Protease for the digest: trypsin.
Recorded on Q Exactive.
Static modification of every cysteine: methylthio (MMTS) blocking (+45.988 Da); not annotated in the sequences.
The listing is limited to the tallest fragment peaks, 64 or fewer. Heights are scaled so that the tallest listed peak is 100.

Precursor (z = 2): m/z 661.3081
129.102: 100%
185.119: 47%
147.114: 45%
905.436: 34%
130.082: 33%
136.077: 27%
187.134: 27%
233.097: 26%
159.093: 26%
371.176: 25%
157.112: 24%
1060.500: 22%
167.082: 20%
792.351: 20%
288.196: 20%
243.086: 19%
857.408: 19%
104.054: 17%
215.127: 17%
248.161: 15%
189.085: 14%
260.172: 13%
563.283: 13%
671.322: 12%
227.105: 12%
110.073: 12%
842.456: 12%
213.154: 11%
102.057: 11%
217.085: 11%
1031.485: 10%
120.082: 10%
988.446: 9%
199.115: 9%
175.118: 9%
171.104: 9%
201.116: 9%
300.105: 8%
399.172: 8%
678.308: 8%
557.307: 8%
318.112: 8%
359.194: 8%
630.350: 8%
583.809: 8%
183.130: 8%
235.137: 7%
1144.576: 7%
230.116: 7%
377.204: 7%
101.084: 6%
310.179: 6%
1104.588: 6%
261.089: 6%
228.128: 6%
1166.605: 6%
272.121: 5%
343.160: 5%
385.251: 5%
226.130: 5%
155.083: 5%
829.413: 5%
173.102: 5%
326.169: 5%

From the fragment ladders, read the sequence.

At charge 2+, a precursor m/z of 661.3081 gives a neutral mass of 1320.602 Da.

y series, read from the C-terminus, beginning at water plus a proton (19.018):
y1 147.114: +128.096 = K
y2 248.161: +101.047 = T
y3 377.204: +129.043 = E
y4 563.283: +186.079 = W
y5 678.308: +115.025 = D
y6 792.351: +114.043 = N
y7 905.436: +113.085 = L/I
What remains between the final y ion and the whole peptide (MH+)? 416.17 = an unresolved gap

The b series goes from the N-terminus, and its starting value is a proton (1.007):
b2 261.089: +260.082 = a gap that may be E + M (this step gives no order)
b3 318.112: +57.023 = G

From b 318.112, y 905.436 and the neutral mass: 99.07 = V

What the steps support is <gap 260.082>GVLNDWETK; they leave the rest open. L stands for leucine or isoleucine, which have the same mass.

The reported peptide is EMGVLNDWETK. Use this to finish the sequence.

EM weighs 260.083, for the gap of 260.082.
The peptide's calculated mass is 1320.602 Da.

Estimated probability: 99%
Annotated peaks: 102.057 a1, 104.054 M immonium, 129.102 y1-H2O, 147.114 y1, 159.093 W immonium, 233.097 a2, 248.161 y2, 261.089 b2, 300.105 b3-H2O, 318.112 b3, 343.160 int LND, 359.194 y3-H2O, 377.204 y3, 399.172 b4-H2O, 563.283 y4, 678.308 y5, 792.351 y6, 905.436 y7